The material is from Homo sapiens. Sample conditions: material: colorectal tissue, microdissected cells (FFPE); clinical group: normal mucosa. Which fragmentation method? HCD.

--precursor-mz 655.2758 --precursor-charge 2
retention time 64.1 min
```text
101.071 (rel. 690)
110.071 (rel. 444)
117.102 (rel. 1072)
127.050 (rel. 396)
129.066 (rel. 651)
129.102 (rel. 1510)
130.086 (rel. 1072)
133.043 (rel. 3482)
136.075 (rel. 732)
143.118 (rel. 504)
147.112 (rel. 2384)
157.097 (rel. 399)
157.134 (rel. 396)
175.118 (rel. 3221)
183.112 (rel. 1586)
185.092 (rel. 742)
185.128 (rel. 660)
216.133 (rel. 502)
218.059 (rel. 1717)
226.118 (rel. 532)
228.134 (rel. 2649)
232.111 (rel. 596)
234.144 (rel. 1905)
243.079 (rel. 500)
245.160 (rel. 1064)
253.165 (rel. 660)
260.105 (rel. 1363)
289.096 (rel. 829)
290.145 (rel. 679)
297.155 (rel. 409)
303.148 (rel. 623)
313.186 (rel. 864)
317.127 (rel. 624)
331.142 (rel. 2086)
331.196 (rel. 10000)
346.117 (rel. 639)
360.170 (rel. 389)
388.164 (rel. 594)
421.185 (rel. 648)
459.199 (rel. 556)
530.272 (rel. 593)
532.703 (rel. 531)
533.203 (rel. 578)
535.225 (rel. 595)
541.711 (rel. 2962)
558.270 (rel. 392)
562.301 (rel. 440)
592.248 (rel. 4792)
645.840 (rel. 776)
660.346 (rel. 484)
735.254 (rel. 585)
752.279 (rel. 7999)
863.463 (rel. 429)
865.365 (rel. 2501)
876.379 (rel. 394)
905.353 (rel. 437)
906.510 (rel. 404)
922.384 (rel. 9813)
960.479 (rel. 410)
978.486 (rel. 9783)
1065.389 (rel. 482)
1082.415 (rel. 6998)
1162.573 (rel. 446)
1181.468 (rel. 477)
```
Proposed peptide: GAVC[+57.0215]GLC[+57.0215]GNMDR
Assignment confidence: 99%
Mods: carbamidomethylation on C4 and carbamidomethylation on C7
Calculated monoisotopic mass: 1308.5373 Da
Explained intensity: 57%
Ions assigned:
```text
101.071 (rel. 690) (a2)
110.071 (rel. 444) (n/a)
117.102 (rel. 1072) (n/a)
127.050 (rel. 396) (n/a)
129.066 (rel. 651) (b2)
129.102 (rel. 1510) (n/a)
130.086 (rel. 1072) (n/a)
133.043 (rel. 3482) (Imm-C(cam))
136.075 (rel. 732) (n/a)
143.118 (rel. 504) (n/a)
147.112 (rel. 2384) (n/a)
157.097 (rel. 399) (n/a)
157.134 (rel. 396) (n/a)
175.118 (rel. 3221) (y1)
183.112 (rel. 1586) (n/a)
185.092 (rel. 742) (n/a)
185.128 (rel. 660) (n/a)
216.133 (rel. 502) (n/a)
218.059 (rel. 1717) (int(C[+57.0215]G))
226.118 (rel. 532) (n/a)
228.134 (rel. 2649) (b3)
232.111 (rel. 596) (int(VC[+57.0215]-CO))
234.144 (rel. 1905) (n/a)
243.079 (rel. 500) (n/a)
245.160 (rel. 1064) (n/a)
253.165 (rel. 660) (n/a)
260.105 (rel. 1363) (int(VC[+57.0215]))
289.096 (rel. 829) (n/a)
290.145 (rel. 679) (y2)
297.155 (rel. 409) (n/a)
303.148 (rel. 623) (n/a)
313.186 (rel. 864) (n/a)
317.127 (rel. 624) (int(VC[+57.0215]G))
331.142 (rel. 2086) (int(AVC[+57.0215]))
331.196 (rel. 10000) (n/a)
346.117 (rel. 639) (n/a)
360.170 (rel. 389) (a4)
388.164 (rel. 594) (b4)
421.185 (rel. 648) (y3)
459.199 (rel. 556) (n/a)
530.272 (rel. 593) (a6)
532.703 (rel. 531) (y9-H2O^2)
533.203 (rel. 578) (y9-NH3^2)
535.225 (rel. 595) (y4)
541.711 (rel. 2962) (y9^2)
558.270 (rel. 392) (b6)
562.301 (rel. 440) (n/a)
592.248 (rel. 4792) (y5)
645.840 (rel. 776) (n/a)
660.346 (rel. 484) (n/a)
735.254 (rel. 585) (y6-NH3)
752.279 (rel. 7999) (y6)
863.463 (rel. 429) (n/a)
865.365 (rel. 2501) (y7)
876.379 (rel. 394) (n/a)
905.353 (rel. 437) (y8-NH3)
906.510 (rel. 404) (n/a)
922.384 (rel. 9813) (y8)
960.479 (rel. 410) (n/a)
978.486 (rel. 9783) (n/a)
1065.389 (rel. 482) (y9-NH3)
1082.415 (rel. 6998) (y9)
1162.573 (rel. 446) (n/a)
1181.468 (rel. 477) (n/a)
```